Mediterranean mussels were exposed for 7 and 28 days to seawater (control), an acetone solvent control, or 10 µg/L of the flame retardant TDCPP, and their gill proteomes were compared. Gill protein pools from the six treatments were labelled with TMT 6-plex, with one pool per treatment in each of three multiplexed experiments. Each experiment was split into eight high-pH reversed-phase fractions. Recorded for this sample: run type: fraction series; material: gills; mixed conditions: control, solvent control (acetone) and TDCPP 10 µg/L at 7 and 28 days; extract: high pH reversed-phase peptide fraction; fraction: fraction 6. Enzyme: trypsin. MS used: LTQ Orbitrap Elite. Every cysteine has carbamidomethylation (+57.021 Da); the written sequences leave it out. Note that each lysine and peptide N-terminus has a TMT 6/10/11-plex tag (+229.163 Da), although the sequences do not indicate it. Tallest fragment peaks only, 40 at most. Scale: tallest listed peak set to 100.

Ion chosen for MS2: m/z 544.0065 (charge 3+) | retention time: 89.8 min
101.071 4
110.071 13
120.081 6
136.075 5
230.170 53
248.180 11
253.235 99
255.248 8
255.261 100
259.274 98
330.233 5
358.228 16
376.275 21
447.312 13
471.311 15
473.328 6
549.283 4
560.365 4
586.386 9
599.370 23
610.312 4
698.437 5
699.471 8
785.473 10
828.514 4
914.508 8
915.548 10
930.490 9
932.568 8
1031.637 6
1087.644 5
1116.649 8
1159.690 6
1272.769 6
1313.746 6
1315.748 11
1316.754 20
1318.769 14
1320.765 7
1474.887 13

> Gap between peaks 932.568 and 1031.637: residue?
Gap of 99.069 observed, consistent with residue mass 99.068 for valine (V).

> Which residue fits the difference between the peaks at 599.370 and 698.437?
That is a gap of 99.067, so it matches valine (V) (residue mass 99.068).

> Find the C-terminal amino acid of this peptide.
K, that is, lysine.

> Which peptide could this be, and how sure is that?
QLQVSELRAK
Estimated confidence: high

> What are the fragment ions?
y1	376.275
y2	447.312
y6	932.568
y7	1031.637
y8	1159.690
y9	1272.769
b1	358.228
b2	471.311
b3	599.370
b4	698.437
b5	785.473
b6	914.508
y3-NH3	586.386
y4-NH3	699.471
y5-NH3	828.514
y6-NH3	915.548
a1	330.233
imm(Q)	101.071
intact tag	230.170